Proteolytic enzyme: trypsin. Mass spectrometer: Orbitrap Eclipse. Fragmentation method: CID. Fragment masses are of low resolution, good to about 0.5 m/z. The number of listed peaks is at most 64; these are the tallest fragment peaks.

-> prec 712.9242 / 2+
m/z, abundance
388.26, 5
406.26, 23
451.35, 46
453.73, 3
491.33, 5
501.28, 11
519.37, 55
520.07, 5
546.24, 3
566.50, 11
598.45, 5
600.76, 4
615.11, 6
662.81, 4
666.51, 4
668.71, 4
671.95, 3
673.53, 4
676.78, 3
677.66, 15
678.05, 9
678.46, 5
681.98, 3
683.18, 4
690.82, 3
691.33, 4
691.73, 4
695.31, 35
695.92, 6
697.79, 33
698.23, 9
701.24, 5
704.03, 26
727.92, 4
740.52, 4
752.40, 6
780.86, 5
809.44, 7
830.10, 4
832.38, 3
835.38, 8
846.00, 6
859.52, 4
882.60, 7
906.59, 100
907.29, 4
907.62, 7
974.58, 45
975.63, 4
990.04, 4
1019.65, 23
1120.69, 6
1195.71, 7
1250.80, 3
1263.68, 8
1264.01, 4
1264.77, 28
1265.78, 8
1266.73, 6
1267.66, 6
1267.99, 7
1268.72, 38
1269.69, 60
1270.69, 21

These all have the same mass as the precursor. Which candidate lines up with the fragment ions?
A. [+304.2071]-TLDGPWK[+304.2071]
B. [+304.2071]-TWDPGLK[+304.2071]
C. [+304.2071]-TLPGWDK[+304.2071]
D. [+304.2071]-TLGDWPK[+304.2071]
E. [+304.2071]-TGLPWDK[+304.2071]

Option: C; peptide: [+304.2071]-TLPGWDK[+304.2071]. The counts of b and y ions that match are 8 for A, 4 for B, 12 for C, 8 for D and 8 for E.

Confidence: 99%
Peak annotations: 906.59: y5; 519.37: b2; 451.35: y1; 974.58: b6; 704.03: parent-H2O^2; 1019.65: y6; 406.26: b1; 501.28: b2-H2O or y6-H2O^2; 566.50: y2; 809.44: y4; 752.40: y3; 598.45: b3-H2O; 491.33: a2; 859.52: b5; 673.53: b4; 975.63: b6 isotope